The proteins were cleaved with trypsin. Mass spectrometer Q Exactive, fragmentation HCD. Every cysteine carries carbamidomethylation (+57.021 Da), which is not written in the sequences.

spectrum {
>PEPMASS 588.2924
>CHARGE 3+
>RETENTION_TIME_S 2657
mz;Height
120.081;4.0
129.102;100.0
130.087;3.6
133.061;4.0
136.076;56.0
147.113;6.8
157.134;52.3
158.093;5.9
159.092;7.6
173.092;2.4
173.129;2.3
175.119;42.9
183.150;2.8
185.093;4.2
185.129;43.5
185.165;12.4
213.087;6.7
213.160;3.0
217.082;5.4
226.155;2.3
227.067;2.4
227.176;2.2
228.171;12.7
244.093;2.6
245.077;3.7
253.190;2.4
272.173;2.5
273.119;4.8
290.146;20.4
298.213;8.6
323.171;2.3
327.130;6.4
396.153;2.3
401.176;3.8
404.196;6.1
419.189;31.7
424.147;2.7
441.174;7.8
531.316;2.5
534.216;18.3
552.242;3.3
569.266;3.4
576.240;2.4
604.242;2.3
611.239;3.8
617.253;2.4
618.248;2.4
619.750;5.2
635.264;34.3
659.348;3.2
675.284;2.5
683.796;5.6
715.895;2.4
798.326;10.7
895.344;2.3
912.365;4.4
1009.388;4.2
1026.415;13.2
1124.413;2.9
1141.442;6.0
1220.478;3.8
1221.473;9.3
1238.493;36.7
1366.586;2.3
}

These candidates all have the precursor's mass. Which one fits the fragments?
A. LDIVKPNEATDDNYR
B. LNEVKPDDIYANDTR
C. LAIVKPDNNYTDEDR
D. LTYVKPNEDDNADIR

C, peptide LAIVKPDNNYTDEDR. Count the b and y ions that match: 1 for A, 1 for B, 15 for C and 1 for D.

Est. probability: 99%
Fragment assignments: 136.076 (immonium Y) | 157.134 (a2) | 158.093 (y1-NH3) | 175.119 (y1) | 185.093 (int PD-CO) | 185.129 (b2) | 185.165 (int IV-CO) | 213.087 (int PD) | 213.160 (int IV) | 217.082 (int TD) | 226.155 (int KP) | 227.067 (int DE-H2O) | 228.171 (int VK) | 245.077 (int DE) | 273.119 (y2-NH3) | 290.146 (y2) | 298.213 (b3) | 327.130 (int PDN) | 401.176 (y3-H2O) | 419.189 (y3) | 441.174 (int PDNN) | 534.216 (y4) | 611.239 (y10-NH3 2+) | 617.253 (y5-H2O) | 619.750 (y10 2+) | 635.264 (y5) | 675.284 (y11-NH3 2+) | 683.796 (y11 2+) | 798.326 (y6) | 895.344 (y7-NH3) | 912.365 (y7) | 1009.388 (y8-NH3) | 1026.415 (y8) | 1124.413 (y9-NH3) | 1141.442 (y9) | 1220.478 (y10-H2O) | 1221.473 (y10-NH3) | 1238.493 (y10) | 1366.586 (y11)